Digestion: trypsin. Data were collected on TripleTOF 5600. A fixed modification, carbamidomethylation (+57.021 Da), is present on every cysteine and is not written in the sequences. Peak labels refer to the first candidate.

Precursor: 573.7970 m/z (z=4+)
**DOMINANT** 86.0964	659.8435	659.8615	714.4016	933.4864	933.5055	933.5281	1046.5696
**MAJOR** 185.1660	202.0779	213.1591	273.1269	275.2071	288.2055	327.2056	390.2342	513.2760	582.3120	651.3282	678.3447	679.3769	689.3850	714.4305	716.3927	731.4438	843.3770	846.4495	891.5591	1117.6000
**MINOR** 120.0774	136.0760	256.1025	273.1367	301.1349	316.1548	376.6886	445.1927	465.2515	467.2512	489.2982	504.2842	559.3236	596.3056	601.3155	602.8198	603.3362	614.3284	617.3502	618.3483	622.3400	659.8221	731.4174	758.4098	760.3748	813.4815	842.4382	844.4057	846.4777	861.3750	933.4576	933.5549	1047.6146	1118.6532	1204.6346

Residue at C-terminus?
K = lysine.

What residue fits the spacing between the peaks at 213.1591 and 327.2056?
For a gap of 114.0465, the match is asparagine (N), with residue mass 114.0429.

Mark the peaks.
[(275.2071, "y2+ +KK"), (390.2342, "y3+ +D"), (489.2982, "y4+ +V"), (618.3483, "y5+ +E"), (731.4174, "y6+ +I"), (846.4495, "y7+ +D"), (933.4864, "y8+ +S"), (467.2512, "y8++"), (1046.5696, "y9+ +I"), (1117.6000, "y10+ +A"), (1204.6346, "y11+ +S"), (602.8198, "y11++"), (659.8435, "y12++ +N"), (716.3927, "y13++ +L"), (213.1591, "b2+ +LV"), (327.2056, "b3+ +N"), (513.2760, "b4+ +W"), (601.3155, "y5-NH3+"), (714.4016, "y6-NH3+"), (651.3282, "y12-NH3++"), (758.4098, "y14-NH3++"), (582.3120, "b5-H2O+"), (843.3770, "b7-H2O+"), (185.1660, "a2+"), (445.1927, "internal-SDIE"), (86.0964, "imm L/I")]

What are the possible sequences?
LVNWSCTLNSAISDIEVDKK (prob. 0.99)

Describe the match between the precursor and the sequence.
Theoretical m/z = 573.7940, thus error = +5.3 ppm.

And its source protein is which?
Valine--tRNA ligase (VARS1, P26640), residues 474 to 493.

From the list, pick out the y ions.
y2, y3, y4, y5, y6, y7, y8, y9, y10, y11, y12 and y13.

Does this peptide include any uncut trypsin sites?
Cleavage did not occur after K19; the total is 1.